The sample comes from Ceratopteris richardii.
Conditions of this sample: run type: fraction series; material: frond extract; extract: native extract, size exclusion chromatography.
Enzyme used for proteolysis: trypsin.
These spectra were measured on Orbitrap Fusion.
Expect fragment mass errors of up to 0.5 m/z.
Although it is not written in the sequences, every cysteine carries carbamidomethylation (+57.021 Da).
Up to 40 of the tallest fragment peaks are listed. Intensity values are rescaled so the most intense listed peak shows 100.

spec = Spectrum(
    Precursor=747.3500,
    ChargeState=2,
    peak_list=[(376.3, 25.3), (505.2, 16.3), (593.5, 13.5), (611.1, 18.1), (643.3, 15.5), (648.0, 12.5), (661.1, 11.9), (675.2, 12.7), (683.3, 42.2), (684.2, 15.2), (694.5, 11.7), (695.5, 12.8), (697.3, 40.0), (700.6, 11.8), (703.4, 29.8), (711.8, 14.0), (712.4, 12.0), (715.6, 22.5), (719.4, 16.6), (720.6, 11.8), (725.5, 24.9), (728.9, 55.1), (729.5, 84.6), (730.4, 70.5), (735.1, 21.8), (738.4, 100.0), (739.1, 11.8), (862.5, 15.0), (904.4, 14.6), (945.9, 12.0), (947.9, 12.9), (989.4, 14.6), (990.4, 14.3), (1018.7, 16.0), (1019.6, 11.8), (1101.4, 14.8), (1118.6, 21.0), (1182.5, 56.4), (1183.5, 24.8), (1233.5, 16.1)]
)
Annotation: 376.3 y4, 505.2 y5, 904.4 y8, 1182.5 y10, 697.3 y12 2+, 989.4 b8, 1118.6 b9, 1233.5 b10, 738.4 prec-H2O 2+, 1183.5 y10 isotope
Leading candidate: TPLYDYHVEN[+0.9840]GGK - fairly confident
Modified residues: deamidation on N10
Chemical formula: C67H96N16O23
Calculated mass: 1492.6834 Da
Intensity explained: 34%
Backbone bonds with an ion: 6 of 12
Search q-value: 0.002
Taxon: Ceratopteris richardii